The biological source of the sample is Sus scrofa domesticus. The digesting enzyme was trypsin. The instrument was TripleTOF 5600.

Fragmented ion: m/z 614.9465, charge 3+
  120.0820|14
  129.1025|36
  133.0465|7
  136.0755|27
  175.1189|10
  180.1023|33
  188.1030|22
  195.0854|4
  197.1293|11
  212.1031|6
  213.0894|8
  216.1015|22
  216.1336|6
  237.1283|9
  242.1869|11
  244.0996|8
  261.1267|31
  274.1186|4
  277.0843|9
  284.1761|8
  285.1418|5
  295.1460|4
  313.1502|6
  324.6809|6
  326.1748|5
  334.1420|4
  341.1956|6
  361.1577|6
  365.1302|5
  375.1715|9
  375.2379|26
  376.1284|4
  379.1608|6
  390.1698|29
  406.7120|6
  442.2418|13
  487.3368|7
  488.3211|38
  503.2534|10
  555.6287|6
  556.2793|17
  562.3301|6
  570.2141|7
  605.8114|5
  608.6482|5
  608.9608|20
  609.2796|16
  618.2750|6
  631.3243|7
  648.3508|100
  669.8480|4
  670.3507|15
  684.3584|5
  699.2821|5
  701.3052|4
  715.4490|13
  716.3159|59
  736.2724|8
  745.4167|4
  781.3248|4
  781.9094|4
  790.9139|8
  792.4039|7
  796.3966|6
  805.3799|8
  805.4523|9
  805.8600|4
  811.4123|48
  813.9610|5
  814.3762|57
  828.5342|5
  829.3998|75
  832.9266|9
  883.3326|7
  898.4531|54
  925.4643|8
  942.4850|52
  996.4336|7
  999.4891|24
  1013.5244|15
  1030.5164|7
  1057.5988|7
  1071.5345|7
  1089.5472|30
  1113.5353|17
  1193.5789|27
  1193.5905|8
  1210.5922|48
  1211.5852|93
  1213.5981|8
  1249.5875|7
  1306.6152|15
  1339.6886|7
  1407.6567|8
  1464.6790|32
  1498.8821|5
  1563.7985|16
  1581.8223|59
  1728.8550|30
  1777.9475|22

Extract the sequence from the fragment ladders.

The precursor sits at m/z 614.9465 with charge 3+, so the neutral mass is 1841.818 Da.

y ladder from the C-terminus, baseline water + proton = 19.018:
y2 284.1761: +265.1583 = a gap that could be H + K
y3 341.1956: +57.0195 = G
y4 442.2418: +101.0462 = T
y5 556.2793: +114.0375 = N
y6 716.3159: +160.0366 = C(+57.02)
y7 829.3998: +113.0839 = L/I
y8 942.4850: +113.0852 = L/I
y9 1089.5472: +147.0622 = F
y10 1249.5875: +160.0403 = C(+57.02)
y11 1306.6152: +57.0277 = G
y12 1407.6567: +101.0415 = T
y13 1464.6790: +57.0223 = G
Subtract the last y ion from the whole peptide (MH+): 378.15 = an unassigned stretch

The b ions, taken from the N-terminus, build up from a proton (1.007):
b2 216.1015: +215.0942 = a gap that could be N + T, or Q + S
b3 379.1608: +163.0593 = Y

Putting the steps together: <215.0942>YGTGC(+57.02)FLLC(+57.02)NTG<265.1583>. This is not a full sequence. L = Leu or Ile.

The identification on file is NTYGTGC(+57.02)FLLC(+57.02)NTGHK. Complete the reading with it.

- NT: calculated 215.091, observed 215.0942
- HK: calculated 265.154, observed 265.1583
Calculated mass 1841.819 Da; observed 1841.818 Da.

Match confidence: very high, 99%
Fragment matches:
120.0820,immonium F
129.1025,y1-H2O
136.0755,immonium Y
188.1030,a2
216.1015,b2
284.1761,y2
341.1956,y3
361.1577,b3-H2O
365.1302,int. GC(+57.02)F
376.1284,int. C(+57.02)NT
379.1608,b3
442.2418,y4
556.2793,y5
609.2796,precursor-NH3+++
699.2821,y6-NH3
716.3159,y6
736.2724,b7-H2O
805.3799,y14-H2O++
805.8600,y14-NH3++
814.3762,y14++
829.3998,y7
883.3326,b8-H2O
925.4643,y8-NH3
942.4850,y8
996.4336,b9-H2O
1071.5345,y9-H2O
1089.5472,y9
1249.5875,y10
1306.6152,y11
1407.6567,y12
1464.6790,y13